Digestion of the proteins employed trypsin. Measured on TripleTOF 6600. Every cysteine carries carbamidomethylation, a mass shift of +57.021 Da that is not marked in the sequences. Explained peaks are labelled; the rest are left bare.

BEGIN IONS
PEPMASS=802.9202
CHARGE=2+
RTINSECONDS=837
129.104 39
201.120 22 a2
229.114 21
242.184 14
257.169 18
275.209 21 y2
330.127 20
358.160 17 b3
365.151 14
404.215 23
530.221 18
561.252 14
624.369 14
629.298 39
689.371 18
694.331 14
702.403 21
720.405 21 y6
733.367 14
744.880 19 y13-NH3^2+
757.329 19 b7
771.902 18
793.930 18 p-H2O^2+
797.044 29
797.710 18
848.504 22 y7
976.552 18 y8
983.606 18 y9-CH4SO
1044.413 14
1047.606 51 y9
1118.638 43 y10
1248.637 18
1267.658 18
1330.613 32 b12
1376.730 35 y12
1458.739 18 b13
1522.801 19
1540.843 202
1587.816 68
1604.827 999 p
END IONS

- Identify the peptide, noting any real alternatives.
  {"VEEEAAQKNM[Oxidation]ALKK": 0.99}